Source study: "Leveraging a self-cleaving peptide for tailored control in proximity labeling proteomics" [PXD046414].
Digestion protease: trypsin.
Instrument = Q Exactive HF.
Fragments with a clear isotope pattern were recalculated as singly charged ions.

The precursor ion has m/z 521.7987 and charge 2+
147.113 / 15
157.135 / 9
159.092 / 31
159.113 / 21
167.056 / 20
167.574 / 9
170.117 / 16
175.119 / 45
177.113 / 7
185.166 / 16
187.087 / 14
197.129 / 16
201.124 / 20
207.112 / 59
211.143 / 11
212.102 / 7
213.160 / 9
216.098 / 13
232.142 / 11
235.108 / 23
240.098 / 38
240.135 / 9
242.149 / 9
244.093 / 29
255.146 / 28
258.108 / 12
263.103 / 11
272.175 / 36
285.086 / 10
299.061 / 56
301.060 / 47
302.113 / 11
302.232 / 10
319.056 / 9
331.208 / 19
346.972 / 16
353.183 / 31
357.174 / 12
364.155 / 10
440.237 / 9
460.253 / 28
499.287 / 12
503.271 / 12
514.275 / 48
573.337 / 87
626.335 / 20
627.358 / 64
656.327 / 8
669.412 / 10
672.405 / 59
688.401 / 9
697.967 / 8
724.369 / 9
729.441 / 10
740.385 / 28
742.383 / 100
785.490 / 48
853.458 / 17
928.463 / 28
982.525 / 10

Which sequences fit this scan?
EQLVIEVGR (99%)

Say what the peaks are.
{"573.337": "y5", "672.405": "y6", "785.490": "y7", "175.119": "y1", "240.098": "b2-H2O", "353.183": "b3-H2O", "460.253": "y4", "331.208": "y3", "258.108": "b2", "232.142": "y2"}

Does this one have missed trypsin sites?
No missed sites.

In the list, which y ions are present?
y1, y2, y3, y4, y5, y6 and y7.